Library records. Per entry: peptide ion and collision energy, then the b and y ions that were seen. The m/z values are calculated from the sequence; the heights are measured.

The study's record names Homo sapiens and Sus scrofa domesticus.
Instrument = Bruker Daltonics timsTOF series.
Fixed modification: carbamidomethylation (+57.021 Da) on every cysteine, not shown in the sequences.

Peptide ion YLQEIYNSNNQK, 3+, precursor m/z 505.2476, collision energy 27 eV
277.155	25	b2
405.213	100	b3
503.257	54	y4
534.256	62	b4
590.289	37	y5
647.340	41	b5
704.332	32	y6
867.396	22	y7
924.446	21	b7
980.480	6	y8

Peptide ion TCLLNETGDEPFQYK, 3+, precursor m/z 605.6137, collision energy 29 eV
262.086	58	b2
375.170	58	b3
438.235	53	y3
488.254	38	b4
542.751	42	y9++
585.303	36	y4
602.297	15	b5
682.356	100	y5
731.339	57	b6
811.398	28	y6
832.387	29	b7
926.425	26	y7
983.447	72	y8
1004.435	18	b9
1084.495	6	y9

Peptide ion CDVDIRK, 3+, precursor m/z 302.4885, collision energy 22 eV
208.653	51	y3++
276.065	80	b2
303.214	34	y2
373.214	31	y6++
416.298	76	y3
531.325	100	y4
630.393	44	y5

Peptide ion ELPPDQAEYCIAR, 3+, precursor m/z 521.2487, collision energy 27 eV
359.240	9	y3
519.271	100	y4
660.306	79	y11++
680.325	38	b6
682.334	67	y5
811.377	30	y6
880.405	20	b8
882.414	36	y7

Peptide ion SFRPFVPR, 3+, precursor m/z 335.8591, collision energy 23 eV
272.172	87	y2
391.209	53	b3
459.769	100	y7++
518.309	42	y4
615.361	61	y5
635.330	46	b5

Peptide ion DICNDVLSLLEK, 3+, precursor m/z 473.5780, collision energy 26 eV
276.155	27	y2
351.723	75	y6++
389.149	100	b3
389.239	68	y3
502.324	61	y4
589.356	46	y5
618.219	70	b5
702.440	59	y6
717.287	47	b6

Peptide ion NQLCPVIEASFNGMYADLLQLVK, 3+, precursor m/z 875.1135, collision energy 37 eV
356.193	77	b3
487.324	56	y4
516.224	23	b4
531.813	73	y9++
597.334	71	y10++
600.408	98	y5
613.276	49	b5
682.866	80	y12++
712.345	76	b6
825.429	88	b7
828.519	54	y7
899.556	100	y8
899.956	52	y16++
954.471	65	b8
1025.508	50	b9
1062.619	71	y9
1112.541	64	b10
1193.660	77	y10
1250.681	63	y11

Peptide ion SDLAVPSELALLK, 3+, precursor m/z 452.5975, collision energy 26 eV
260.197	50	y2
316.150	100	b3
373.281	9	y3
387.187	89	b4
435.768	85	y8++
444.318	79	y4
486.256	58	b5
557.402	55	y5
670.341	57	b7
686.445	92	y6
773.477	60	y7
799.383	50	b8
870.529	60	y8